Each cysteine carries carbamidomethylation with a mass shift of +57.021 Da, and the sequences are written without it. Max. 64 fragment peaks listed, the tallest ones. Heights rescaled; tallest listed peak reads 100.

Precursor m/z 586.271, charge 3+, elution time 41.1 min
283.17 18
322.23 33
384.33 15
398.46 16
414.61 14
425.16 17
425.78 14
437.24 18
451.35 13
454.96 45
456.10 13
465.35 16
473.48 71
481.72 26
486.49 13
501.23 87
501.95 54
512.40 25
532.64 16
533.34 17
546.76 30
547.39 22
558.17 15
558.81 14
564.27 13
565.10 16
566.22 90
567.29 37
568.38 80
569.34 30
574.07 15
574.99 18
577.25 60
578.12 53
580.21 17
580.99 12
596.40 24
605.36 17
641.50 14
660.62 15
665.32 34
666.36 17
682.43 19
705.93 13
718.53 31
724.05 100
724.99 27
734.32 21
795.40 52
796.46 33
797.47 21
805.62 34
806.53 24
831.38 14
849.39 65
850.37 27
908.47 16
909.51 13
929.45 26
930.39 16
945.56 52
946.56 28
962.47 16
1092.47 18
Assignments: 849.39 = y7+ | 795.40 = b7+ | 454.96 = b8++ | 805.62 = b14++ | 322.23 = a3+ | 796.46 = b7+ 13C | 850.37 = y7+ 13C | 481.72 = y8++ | 512.40 = b9++ | 734.32 = y6+ | 425.16 = y7++ | 908.47 = b8+ | 532.64 = y9++ | 398.46 = b7++ | 962.47 = y8+ | 705.93 = b12++
Putative peptide: DAYENTTIDNLCSIK (confidence 0.90)
Modified residues: only the fixed ones
Formula: C73H117N19O29S
Calculated monoisotopic mass: 1755.7985 Da
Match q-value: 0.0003

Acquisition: Recorded for this sample: run type: standard; material: synthetic tryptic peptide pool. Peptides were fragmented with CID and the spectra were recorded on Orbitrap Fusion ETD. MS2 resolution: low (0.5 m/z tolerance). Origin: chemical peptide synthesis.